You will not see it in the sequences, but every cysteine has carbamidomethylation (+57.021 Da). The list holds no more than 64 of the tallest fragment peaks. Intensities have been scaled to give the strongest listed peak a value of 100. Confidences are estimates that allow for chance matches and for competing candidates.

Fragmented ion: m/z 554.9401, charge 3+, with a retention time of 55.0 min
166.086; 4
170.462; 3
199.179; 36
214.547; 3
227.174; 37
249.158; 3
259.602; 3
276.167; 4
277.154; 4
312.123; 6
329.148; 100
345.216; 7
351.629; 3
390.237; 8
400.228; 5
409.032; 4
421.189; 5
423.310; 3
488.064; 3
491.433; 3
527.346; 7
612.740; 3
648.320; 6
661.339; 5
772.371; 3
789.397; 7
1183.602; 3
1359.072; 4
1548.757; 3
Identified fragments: 400.23 [y4], 661.34 [y6 +FN], 789.40 [y7 +Q], 421.19 [b3 +CLF], 648.32 [b5 +IN], 772.37 [y7-NH3]
Best hit: CLFINPEQFNPAGR
ID confidence: 0.90
Modifications: only the fixed ones | Molecular formula: C74H111N21O21S | Theoretical neutral mass: 1661.7984 Da | Precursor error: +0.0 ppm | Share of listed intensity explained: 11% | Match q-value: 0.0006 | Measured neutral mass: 1661.798 Da | Order not shown by the fragments: C1-F3, I4-N5, P6-E7, F9-N10, P11-R14

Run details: Proteins were cut into peptides with trypsin. Instrument: Orbitrap Fusion Lumos; fragmentation: HCD.